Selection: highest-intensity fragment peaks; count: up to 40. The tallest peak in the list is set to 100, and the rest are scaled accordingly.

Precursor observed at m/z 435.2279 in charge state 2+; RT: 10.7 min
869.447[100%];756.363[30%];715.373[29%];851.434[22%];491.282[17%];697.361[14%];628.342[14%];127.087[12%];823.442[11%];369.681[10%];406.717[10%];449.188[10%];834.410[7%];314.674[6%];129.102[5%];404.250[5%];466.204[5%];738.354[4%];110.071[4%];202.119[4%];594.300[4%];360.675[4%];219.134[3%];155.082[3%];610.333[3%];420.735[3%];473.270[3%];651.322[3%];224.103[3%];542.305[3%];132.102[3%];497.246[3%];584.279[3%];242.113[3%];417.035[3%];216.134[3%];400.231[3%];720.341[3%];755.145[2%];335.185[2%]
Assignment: GPSHSKGSL
Certainty: secure, 99%
Chemical formula: C36H60N12O13 | Calculated monoisotopic mass: 868.4403 Da | Matched intensity: 71% | Bond coverage: 8 of 8 | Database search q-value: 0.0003 | Observed mass: 868.441 Da
Assigned peaks: 132.102: y1+ | 219.134: y2+ | 404.250: y4+ | 491.282: y5+ | 628.342: y6+ | 314.674: y6++ | 715.373: y7+ | 406.717: y8++ | 155.082: b2+ | 242.113: b3+ | 466.204: b5+ | 594.300: b6+ | 651.322: b7+ | 738.354: b8+ | 369.681: b8++ | 473.270: y5-H2O+ | 610.333: y6-H2O+ | 697.361: y7-H2O+ | 224.103: b3-H2O+ | 720.341: b8-H2O+ | 360.675: b8-H2O++ | 127.087: a2+ | 869.447: p+ | 216.134: internal SK | 110.071: imm(H)

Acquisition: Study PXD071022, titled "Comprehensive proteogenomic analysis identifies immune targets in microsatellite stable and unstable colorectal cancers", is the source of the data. Organism(s): Homo sapiens. Experimental condition: material: primary tumor tissue (colon); clinical group: colorectal adenocarcinoma; extract: HLA class I peptides (W6/32 immunoprecipitation). Data were acquired on peptides that had not been treated with a protease. Mass spectrometer: Orbitrap Ascend.